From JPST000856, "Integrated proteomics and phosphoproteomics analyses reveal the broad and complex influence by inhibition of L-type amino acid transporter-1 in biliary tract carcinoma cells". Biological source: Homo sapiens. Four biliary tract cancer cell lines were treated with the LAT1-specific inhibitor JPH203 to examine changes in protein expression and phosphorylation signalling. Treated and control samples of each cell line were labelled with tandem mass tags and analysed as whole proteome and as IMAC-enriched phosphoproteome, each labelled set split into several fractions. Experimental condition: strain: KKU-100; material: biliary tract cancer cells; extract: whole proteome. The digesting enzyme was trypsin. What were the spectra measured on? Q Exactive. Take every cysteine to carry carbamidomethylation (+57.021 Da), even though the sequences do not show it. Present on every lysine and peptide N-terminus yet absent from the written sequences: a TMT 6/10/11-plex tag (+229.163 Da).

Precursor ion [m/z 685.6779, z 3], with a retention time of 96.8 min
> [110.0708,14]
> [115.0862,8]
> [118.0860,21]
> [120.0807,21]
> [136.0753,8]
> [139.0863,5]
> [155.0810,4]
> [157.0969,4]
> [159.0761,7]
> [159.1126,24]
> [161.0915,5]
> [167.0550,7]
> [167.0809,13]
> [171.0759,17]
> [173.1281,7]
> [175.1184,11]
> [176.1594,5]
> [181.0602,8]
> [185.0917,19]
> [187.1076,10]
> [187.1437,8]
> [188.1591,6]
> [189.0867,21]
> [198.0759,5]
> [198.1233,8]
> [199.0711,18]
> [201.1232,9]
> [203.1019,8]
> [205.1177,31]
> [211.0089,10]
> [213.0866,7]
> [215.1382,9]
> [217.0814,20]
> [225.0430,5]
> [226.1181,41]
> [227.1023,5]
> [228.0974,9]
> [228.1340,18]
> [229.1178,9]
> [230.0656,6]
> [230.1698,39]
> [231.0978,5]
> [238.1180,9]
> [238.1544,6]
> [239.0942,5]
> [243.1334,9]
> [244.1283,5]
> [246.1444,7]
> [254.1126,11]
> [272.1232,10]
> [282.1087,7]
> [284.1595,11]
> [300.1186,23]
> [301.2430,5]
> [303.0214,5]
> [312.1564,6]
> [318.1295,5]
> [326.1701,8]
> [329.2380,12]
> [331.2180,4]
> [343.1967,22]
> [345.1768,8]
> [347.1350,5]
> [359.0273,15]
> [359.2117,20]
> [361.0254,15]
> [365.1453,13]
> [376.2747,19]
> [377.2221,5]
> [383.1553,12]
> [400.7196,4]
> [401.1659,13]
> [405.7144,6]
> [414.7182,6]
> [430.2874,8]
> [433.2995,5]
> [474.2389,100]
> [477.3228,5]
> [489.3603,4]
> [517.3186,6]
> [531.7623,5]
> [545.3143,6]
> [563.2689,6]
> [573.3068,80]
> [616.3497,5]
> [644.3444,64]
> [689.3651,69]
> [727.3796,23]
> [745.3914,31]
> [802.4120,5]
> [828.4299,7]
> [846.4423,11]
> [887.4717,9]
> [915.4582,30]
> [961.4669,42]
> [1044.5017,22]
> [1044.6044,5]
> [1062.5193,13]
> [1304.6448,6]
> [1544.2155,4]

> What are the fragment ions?
118.0860 y1+, 205.1177 y2+, 359.2117 b1+, 474.2389 b2+, 573.3068 b3+, 644.3444 b4+, 745.3914 b5+, 846.4423 b6+, 961.4669 b7+, 1062.5193 b8+, 1304.6448 b10+, 187.1076 y2-H2O+, 345.1768 y4-H2O+, 727.3796 b5-H2O+, 828.4299 b6-H2O+, 1044.5017 b8-H2O+, 331.2180 a1+, 545.3143 a3+, 616.3497 a4+, 300.1186 int. TTD-H2O, 318.1295 int. TTD, 230.1698 whole tag

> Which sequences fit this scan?
EN[Deamidated]VATTDTLESTTVGTSV - near certain, 99%

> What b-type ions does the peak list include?
b1, b2, b3, b4, b5, b6, b7, b8 and b10.

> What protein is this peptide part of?
Lysine--tRNA ligase (KARS1, Q15046), residues 580 to 597.

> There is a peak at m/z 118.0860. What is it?
The peak at m/z 118.0860 is y1+: the last residue (V), charge 1+.

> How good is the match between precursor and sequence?
The m/z calculates to 685.6775, so the error is +0.6 ppm.